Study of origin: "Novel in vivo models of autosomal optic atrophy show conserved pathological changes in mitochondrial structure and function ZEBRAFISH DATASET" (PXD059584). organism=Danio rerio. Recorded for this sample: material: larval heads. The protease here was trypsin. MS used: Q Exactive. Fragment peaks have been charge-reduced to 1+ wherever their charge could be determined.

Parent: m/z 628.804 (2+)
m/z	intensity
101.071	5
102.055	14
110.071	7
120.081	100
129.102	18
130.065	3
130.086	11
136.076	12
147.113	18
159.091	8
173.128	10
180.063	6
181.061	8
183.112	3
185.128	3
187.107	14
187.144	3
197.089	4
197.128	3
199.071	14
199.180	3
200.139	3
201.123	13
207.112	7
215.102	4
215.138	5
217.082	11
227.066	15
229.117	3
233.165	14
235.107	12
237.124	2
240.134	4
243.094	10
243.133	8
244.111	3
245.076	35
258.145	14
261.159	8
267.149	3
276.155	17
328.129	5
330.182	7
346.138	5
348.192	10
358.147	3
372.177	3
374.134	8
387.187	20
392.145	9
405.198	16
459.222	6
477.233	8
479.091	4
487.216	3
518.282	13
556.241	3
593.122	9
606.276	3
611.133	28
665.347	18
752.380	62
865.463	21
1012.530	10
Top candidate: EDFLSFIEEK, 99%
Modifications: none
Chemical formula: C58H85N11O20
Calculated mass: 1255.5972 Da
Cleavages seen: 8 of 9
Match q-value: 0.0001
Organism: Danio rerio
Annotation: 102.055 -> a1; 120.081 -> imm F; 129.102 -> y1-H2O; 130.086 -> y1-NH3; 147.113 -> y1; 173.128 -> LS-CO internal; 183.112 -> LS-H2O internal; 201.123 -> LS internal; 207.112 -> SF-CO internal; 215.138 -> IE-CO internal; 217.082 -> a2; 227.066 -> b2-H2O; 233.165 -> FL-CO internal; 235.107 -> SF internal; 243.133 -> IE internal; 245.076 -> b2; 258.145 -> y2-H2O; 261.159 -> FL internal; 276.155 -> y2; 330.182 -> FLS-H2O internal; 348.192 -> FLS internal; 372.177 -> IEE internal; 374.134 -> b3-H2O; 387.187 -> y3-H2O; 392.145 -> b3; 405.198 -> y3; 477.233 -> SFIE internal; 487.216 -> b4-H2O; 518.282 -> y4; 665.347 -> y5; 752.380 -> y6; 865.463 -> y7; 1012.530 -> y8